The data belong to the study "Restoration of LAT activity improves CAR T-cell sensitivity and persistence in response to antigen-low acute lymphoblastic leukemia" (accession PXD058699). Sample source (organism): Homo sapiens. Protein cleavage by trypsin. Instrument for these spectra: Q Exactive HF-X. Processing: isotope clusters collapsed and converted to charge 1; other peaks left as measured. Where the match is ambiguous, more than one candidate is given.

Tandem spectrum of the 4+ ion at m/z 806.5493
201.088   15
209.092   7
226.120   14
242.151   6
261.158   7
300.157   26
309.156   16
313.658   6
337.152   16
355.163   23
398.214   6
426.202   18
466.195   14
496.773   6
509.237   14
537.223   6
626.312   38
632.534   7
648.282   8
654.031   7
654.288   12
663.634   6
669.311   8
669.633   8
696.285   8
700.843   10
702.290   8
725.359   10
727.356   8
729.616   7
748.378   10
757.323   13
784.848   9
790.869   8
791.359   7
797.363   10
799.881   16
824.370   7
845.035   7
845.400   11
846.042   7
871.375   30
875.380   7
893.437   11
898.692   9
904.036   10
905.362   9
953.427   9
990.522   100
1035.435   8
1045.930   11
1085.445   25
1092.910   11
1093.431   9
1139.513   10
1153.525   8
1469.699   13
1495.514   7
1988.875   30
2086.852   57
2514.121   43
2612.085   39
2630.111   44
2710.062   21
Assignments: y2 +NK = 261.158, y3 +H = 398.214, y5 +PM = 626.312, y5 2+ = 313.658, y9 = 990.522, y13 2+ = 700.843, b3 +VAE = 300.157, b8 = 725.359, y14-H3PO4 = 1469.699, y15-H3PO4 2+ = 799.881, internal-PGA = 226.120, internal-AEPG = 355.163, internal-PGAEA = 426.202
Best candidate: VAEPGAEATS[Phospho]S[Phospho]T[Phospho]GEES[Phospho]GSEHPPAVPMHNK [30%]; alternatively VAEPGAEAT[Phospho]S[Phospho]S[Phospho]TGEES[Phospho]GSEHPPAVPMHNK [20%]; alternatively VAEPGAEAT[Phospho]SS[Phospho]T[Phospho]GEES[Phospho]GSEHPPAVPMHNK [15%]; alternatively VAEPGAEAT[Phospho]S[Phospho]ST[Phospho]GEES[Phospho]GSEHPPAVPMHNK [15%]; alternatively something unlisted [20%]
Too few site-determining ions to place the modification firmly.